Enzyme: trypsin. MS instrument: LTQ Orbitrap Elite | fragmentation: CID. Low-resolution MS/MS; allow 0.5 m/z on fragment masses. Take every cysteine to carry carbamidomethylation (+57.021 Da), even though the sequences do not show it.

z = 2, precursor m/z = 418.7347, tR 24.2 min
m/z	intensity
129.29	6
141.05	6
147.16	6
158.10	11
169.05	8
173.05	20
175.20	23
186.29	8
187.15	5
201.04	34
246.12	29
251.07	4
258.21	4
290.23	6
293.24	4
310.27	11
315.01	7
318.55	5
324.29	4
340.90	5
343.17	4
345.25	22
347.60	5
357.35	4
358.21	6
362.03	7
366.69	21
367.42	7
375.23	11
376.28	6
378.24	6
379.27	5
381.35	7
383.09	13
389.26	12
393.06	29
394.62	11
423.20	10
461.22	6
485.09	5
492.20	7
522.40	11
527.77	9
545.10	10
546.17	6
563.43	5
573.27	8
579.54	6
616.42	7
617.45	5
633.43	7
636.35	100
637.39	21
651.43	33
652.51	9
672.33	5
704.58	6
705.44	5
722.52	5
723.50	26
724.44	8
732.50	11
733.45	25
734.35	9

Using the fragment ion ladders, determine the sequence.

In neutral form, the 2+ precursor at m/z 418.7347 has a mass of 835.455 Da.

y ions read from the C-terminal end; the starting point is water plus a proton (19.018):
y1 175.20: +156.18 = R
y2 246.12: +70.92 = A
y3 345.25: +99.13 = V
y(n) 636.35: +291.10 = a gap (could be C(+57.02) + M, or K/Q + Y, in either order)
y(n) 723.50: +87.15 = S
What remains between the final y ion and the whole peptide (MH+)? 112.96 = L/I

The b series is read from the N-terminus and starts from a proton (1.007):
b2 201.04: +200.03 = a gap (could be A + E, or L/I + S, or T + V, in either order)
b3 258.21: +57.17 = G
b5 492.20: +233.99 = a gap (could be A + Y, or F + S, or H + P, or M(+15.99) + S, in either order)
How far from the last b ion to MH+ minus water? 326.25 = maybe Y + Y

These singly charged ions give only part of the sequence: LSG[233.99 Da]VAR. L = Leu or Ile.

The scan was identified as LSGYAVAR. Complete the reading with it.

233.99: YA, 234.100 by calculation
Total: 835.455 Da calculated, 835.455 Da from the precursor.

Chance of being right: 95%
Fragment matches:
y6 636.35
b2 201.04
y2 246.12
y7 723.50
y1 175.20
y3 345.25
y6 13C 637.39
a2 173.05
y1-NH3 158.10
b6-H2O 573.27
y7 13C 724.44
b5 492.20
b3 258.21